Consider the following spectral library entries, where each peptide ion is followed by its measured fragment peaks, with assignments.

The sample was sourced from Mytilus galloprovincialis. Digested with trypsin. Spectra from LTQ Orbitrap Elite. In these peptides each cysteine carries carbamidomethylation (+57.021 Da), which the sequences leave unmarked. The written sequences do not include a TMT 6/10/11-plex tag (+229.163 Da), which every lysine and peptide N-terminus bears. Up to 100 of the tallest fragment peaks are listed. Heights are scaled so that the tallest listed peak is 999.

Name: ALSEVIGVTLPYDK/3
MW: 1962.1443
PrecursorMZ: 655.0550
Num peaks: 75
103.2913 42
107.2264 42
110.0673 60
110.0705 54
113.9322 41
115.2909 50
136.0753 45 imm. Y
150.4369 43
155.5911 49
173.2638 44
174.4565 45
190.3145 41
196.3473 42
209.0048 42
221.9405 54
230.1703 260 cleaved tag
231.1574 49
240.1019 48
240.1338 139
251.2479 252
255.2486 227
255.2612 234
257.2561 187
257.2675 212
261.2690 183
270.4061 47
275.1537 49
280.3421 51
301.2075 49 b1
330.0060 48
345.8687 48
353.2196 51
372.3096 60
376.2757 358 y1
380.0217 53
414.2935 78 b2
422.9214 72
427.3186 63
439.8212 52
452.1791 50
491.3019 185 y2
501.3221 119 b3
513.3016 69
515.1002 53
526.7653 55
535.9883 56
577.7018 54
591.0605 56
602.3693 142 a4
612.3575 66 b4-H2O
613.0511 53
630.3662 999 b4
666.5363 62
701.4365 164 a5
729.4343 991 b5
735.5172 70
747.9075 66
751.4192 885 y4
782.8422 65
833.7318 63
842.5220 251 b6
899.5424 525 b7
996.0553 77
1094.5331 69
1189.1031 77
1226.8220 92
1282.2776 113
1291.9282 90
1459.0869 87
1484.7000 77
1662.3684 77
1778.8875 93
1841.5221 100
1862.1046 98
1970.7130 100
Conf.: almost certain

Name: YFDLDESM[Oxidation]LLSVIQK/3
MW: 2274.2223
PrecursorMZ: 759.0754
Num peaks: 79
104.2349 52
123.1776 50
123.3568 46
134.7962 54
142.2194 50
153.0646 112
158.0844 46
159.1121 64
159.2190 45
162.1034 61
166.0511 44
166.9313 53
170.3754 53
199.0694 52
201.1206 57 int. LS
205.8938 56
229.1168 57 int. DL
229.4793 61
230.1094 58
230.1682 435 cleaved tag
245.0755 66 int. DE
251.2455 192
253.2397 275
255.2465 197
255.2590 259
256.9973 61
259.2602 203
259.2726 356
264.5659 57
273.6328 58
285.3534 59
288.6776 53
288.9321 62
314.0957 84
343.3510 67
365.2357 90 a1
376.2729 452 y1
378.1400 59
393.2300 97 b1
454.8329 67
487.3036 109 y2-NH3
504.3298 506 y2
543.9680 72
588.0660 62
617.4133 348 y3
655.3237 642 b3
668.4766 59
710.1753 103
711.6613 79
716.4849 105 y4
768.4055 423 b4
803.5122 287 y5
821.5246 80
852.3356 78
883.4324 999 b5
916.5920 105 y6
992.9033 99
1012.4757 353 b6
1013.4663 114
1081.4933 338 b7-H2O
1091.7571 83
1099.5040 308 b7
1115.2341 79
1119.1777 102
1189.6445 101
1212.0356 94
1235.2773 93
1246.5288 200 b8
1279.5251 122
1293.7251 89
1334.7415 99
1408.9197 109
1450.2053 104
1453.7010 103
1535.1144 98
1556.5419 128
1730.4187 116
1734.2725 116
1887.2513 120
Conf.: almost certain